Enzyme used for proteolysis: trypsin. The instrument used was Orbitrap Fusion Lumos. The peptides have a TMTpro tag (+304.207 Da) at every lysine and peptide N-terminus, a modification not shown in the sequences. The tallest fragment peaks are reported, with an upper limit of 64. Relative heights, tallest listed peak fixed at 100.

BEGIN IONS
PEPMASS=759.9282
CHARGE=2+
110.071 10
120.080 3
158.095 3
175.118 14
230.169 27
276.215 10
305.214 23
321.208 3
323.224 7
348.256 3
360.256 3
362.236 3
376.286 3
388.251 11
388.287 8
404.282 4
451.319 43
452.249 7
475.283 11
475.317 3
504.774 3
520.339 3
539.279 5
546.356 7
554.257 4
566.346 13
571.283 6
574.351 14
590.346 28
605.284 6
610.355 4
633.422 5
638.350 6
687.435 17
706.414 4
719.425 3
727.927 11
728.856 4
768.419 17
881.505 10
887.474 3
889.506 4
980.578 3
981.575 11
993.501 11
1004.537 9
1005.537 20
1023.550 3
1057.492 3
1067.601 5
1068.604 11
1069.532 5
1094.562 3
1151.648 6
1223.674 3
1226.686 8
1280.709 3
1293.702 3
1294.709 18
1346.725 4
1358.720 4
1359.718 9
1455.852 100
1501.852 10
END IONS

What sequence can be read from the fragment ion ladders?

The precursor sits at m/z 759.9282 with charge 2+, so the neutral mass is 1517.842 Da.

Reading from the C-terminal end, the y series starts at water plus a proton (19.018):
y1 451.319: +432.301 = K(+304.21)
y2 566.346: +115.027 = D
y ion 768.419: +202.073 = a mass that would fit A + M, or C + V, or D + S
y ion 881.505: +113.086 = L/I
y ion 980.578: +99.073 = V
y ion 1067.601: +87.023 = S
From: last y ion; to: whole peptide (MH+); difference: 451.25 = M(+15.99) with the terminal +304.21

The b series goes from the N-terminus, and its starting value is a proton (1.007):
b1 452.249: +451.242 = M(+15.99) with the terminal +304.21
b2 539.279: +87.030 = S
b3 638.350: +99.071 = V

These steps get as far as M(ox)SVL[gap 202.073]DK, leaving the gaps open. Each L may be isoleucine.

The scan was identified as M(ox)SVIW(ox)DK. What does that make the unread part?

The gap of 202.073 is W(ox), calculated 202.074.
The peptide's calculated mass is 1517.841 Da.

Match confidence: 90%
Interpreted peaks: 451.319 y1, 305.214 cleaved tag, 768.419 y3, 687.435 b4-CH4SO, 574.351 b3-CH4SO, 566.346 y2, 727.927 precursor-CH4SO++, 475.283 b2-CH4SO, 881.505 y4, 1004.537 b6-CH4SO, 452.249 b1, 638.350 b3, 1067.601 y6, 539.279 b2, 610.355 a3, 889.506 b5-CH4SO, 980.578 y5